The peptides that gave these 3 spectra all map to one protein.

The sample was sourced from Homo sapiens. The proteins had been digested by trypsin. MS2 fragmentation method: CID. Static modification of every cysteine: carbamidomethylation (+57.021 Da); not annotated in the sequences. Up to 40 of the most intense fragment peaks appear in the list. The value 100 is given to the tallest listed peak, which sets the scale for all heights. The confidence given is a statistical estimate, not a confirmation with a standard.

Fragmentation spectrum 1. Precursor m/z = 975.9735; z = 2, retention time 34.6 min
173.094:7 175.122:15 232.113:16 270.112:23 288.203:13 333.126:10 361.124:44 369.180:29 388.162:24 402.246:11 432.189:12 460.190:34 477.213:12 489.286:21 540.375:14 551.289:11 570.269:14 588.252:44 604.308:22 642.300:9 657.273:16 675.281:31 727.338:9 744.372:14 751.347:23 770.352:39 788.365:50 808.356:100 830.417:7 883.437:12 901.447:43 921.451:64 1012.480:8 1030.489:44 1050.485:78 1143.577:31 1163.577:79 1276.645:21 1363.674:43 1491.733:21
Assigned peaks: 173.094 is a2; 175.122 is y1; 288.203 is y2; 333.126 is a3; 361.124 is b3; 402.246 is y3; 460.190 is b4; 489.286 is y4; 588.252 is b5; 604.308 is y5; 657.273 is b6-H2O; 675.281 is b6; 744.372 is y7-CH4SO; 751.347 is y6; 770.352 is b7-H2O; 788.365 is b7; 808.356 is y7; 883.437 is b8-H2O; 901.447 is b8; 921.451 is y8; 1012.480 is b9-H2O; 1030.489 is b9; 1050.485 is y9; 1143.577 is b10; 1163.577 is y10; 1276.645 is y11; 1363.674 is y12; 1491.733 is y13
Peptide candidates:
1) AECVQSLLELGM[Oxidation]DSNLR | confident

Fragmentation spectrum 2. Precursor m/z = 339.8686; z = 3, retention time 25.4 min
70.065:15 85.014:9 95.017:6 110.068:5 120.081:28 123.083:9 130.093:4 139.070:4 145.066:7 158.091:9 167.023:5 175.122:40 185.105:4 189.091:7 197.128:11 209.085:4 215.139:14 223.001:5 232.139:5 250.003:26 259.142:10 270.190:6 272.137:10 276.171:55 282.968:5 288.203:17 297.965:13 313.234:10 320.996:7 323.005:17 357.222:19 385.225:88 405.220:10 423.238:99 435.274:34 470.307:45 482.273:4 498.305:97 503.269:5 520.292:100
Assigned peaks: 70.065 is imm(P); 120.081 is imm(F); 158.091 is y1-NH3; 175.122 is y1; 259.142 is y2-NH3; 270.190 is b2; 272.137 is int(RD); 276.171 is y2; 357.222 is a3; 385.225 is b3; 405.220 is y3-H2O; 423.238 is y3; 482.273 is int(RDLP); 498.305 is b4; 503.269 is y4-NH3; 520.292 is y4
Peptide candidates:
1) IRDLPFTR | confident

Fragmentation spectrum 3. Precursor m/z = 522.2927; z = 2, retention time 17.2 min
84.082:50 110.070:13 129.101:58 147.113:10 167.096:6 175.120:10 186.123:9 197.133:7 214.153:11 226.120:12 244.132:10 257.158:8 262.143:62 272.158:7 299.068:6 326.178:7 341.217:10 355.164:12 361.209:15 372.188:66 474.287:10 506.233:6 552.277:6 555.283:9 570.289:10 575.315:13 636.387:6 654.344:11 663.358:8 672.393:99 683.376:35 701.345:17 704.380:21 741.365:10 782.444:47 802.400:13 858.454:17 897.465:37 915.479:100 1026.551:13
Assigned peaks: 84.082 is imm(K-NH3); 129.101 is y1-H2O; 147.113 is y1; 186.123 is b2; 226.120 is b5-H2O²⁺; 244.132 is y2-H2O; 257.158 is b3; 262.143 is y2; 355.164 is b4-NH3; 361.209 is y3; 372.188 is b4; 474.287 is y4; 552.277 is b6-H2O; 570.289 is b6; 672.393 is y6; 683.376 is b7; 782.444 is b8; 858.454 is y8; 897.465 is b9; 915.479 is y9
Peptide candidates:
1) KGADPTLVDK | confident

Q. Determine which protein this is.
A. Ankyrin repeat domain-containing protein 55 (ANKRD55, Q3KP44).

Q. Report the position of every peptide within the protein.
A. KGADPTLVDK (184-193), AECVQSLLELGMDSNLR (278-294), IRDLPFTR (557-564).

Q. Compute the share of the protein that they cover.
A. A total of 35 of 614 residues (6%).